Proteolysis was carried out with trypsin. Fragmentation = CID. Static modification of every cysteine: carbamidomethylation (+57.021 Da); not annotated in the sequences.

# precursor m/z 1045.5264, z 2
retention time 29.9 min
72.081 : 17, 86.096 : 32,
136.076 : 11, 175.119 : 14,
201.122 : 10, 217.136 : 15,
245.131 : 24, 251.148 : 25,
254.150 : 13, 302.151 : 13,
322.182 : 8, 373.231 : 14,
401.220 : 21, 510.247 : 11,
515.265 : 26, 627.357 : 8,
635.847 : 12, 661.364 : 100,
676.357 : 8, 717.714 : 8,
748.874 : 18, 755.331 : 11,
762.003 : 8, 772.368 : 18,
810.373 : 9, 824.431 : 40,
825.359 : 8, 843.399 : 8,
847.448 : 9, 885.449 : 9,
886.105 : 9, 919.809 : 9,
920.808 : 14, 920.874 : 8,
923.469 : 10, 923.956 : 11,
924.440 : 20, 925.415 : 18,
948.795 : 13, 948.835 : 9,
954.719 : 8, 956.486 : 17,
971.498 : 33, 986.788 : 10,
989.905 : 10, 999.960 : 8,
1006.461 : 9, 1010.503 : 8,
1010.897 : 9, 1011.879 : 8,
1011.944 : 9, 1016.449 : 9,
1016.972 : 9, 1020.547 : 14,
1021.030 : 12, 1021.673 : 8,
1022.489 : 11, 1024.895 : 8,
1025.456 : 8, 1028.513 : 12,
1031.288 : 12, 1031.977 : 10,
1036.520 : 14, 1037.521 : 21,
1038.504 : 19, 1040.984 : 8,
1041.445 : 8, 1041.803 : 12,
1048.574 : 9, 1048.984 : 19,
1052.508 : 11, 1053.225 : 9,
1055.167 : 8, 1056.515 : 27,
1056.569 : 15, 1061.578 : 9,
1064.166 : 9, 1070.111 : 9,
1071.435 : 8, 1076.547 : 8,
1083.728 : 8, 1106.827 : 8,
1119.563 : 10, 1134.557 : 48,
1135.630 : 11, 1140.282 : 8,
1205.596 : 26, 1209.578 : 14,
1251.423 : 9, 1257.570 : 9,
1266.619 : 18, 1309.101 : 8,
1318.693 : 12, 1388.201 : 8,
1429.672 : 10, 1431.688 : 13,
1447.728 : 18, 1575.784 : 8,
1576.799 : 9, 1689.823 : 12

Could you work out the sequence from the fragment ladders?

The neutral mass is 2089.038 Da for the 2+ precursor at m/z 1045.5264.

Beginning at water plus a proton (19.018), read the y ions from the C-terminus:
y1 175.119: +156.101 = R
y2 322.182: +147.063 = F
y? 661.364: +339.182 = an unassigned stretch
y? 824.431: +163.067 = Y
y? 971.498: +147.067 = F
y? 1134.557: +163.059 = Y
y? 1205.596: +71.039 = A
y? 1318.693: +113.097 = L/I
y? 1447.728: +129.035 = E
y? 1575.784: +128.056 = Q
y? 1689.823: +114.039 = N
Intact peptide (MH+) less the final y ion: 400.22 = an unassigned stretch

b-ion series, N-terminus onward, starting at 1.007 (a proton):
b2 245.131: +244.124 = a mass that would fit F + P, or L/I + M
b3 302.151: +57.020 = G
b4 401.220: +99.069 = V
b5 515.265: +114.045 = N
b7 772.368: +257.103 = a mass that would fit A + W, or C(+57.02) + P, or E + Q
b8 885.449: +113.081 = L/I
b9 956.486: +71.037 = A
b10 1119.563: +163.077 = Y
b11 1266.619: +147.056 = F
b12 1429.672: +163.053 = Y

Together the steps give [244.124]GVNQELAYFY[339.182]FR, with each open stretch written as its mass. Read L as L or I.

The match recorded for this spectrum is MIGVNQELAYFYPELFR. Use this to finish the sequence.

- MI: calculated 244.125, observed 244.124
- PEL: calculated 339.179, observed 339.182
The whole peptide comes to 2089.034 Da, against 2089.038 measured.

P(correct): 99%
Fragment annotation: 72.081: immonium V, 86.096: immonium L/I, 136.076: immonium Y, 175.119: y1+, 217.136: a2+, 245.131: b2+, 302.151: b3+, 322.182: y2+, 401.220: b4+, 515.265: b5+, 661.364: y5+, 755.331: b7-NH3+, 772.368: b7+, 824.431: y6+, 885.449: b8+, 923.469: y15++, 956.486: b9+, 971.498: y7+, 1036.520: prec-H2O++, 1119.563: b10+, 1134.557: y8+, 1205.596: y9+, 1266.619: b11+, 1318.693: y10+, 1429.672: b12+, 1447.728: y11+, 1575.784: y12+, 1576.799: y12+ iso1, 1689.823: y13+